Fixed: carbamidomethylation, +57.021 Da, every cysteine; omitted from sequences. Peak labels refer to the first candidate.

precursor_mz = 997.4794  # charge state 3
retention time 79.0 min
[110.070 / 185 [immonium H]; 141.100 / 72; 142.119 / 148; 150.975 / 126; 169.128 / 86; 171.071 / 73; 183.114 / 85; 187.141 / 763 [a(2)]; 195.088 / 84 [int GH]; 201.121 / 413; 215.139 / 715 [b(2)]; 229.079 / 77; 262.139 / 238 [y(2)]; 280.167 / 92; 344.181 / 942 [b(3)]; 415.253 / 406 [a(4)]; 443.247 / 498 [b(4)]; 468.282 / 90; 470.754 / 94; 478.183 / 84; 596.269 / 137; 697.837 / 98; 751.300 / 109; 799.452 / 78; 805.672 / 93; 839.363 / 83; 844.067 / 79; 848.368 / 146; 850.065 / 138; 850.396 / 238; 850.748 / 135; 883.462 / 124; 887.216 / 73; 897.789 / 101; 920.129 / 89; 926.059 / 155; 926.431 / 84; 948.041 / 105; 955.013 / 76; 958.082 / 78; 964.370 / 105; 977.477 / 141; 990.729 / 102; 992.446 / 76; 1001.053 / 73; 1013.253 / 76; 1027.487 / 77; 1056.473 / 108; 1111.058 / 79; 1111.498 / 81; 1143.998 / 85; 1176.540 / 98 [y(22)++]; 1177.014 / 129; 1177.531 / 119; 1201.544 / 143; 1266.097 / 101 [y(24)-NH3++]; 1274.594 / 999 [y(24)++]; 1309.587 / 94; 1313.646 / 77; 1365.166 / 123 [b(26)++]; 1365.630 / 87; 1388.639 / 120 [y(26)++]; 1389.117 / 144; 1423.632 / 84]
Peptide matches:
#1 TIEVPVGTTVTFDNTSSIGHSVTAYEDK with a sodium ion in place of a proton (+21.982 Da); the site is not settled, tentative

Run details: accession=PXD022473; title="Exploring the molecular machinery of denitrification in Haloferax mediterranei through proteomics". Species: Haloferax mediterranei ATCC 33500. Conditions of this sample: strain: R-4 (ATCC 33500); material: membrane fraction (detergent micelles); genotype: wild type; treatment: anaerobic with 50 mM nitrate (denitrifying); time: 6 days anaerobic incubation; medium: 20% salt water with 0.5% yeast extract; extract: Triton X-100 solubilised membrane proteins; method: reversed-phase peptide LC, positive ESI QTOF, Auto MS/MS. Protein digestion was performed with trypsin. The fragments were produced by CID.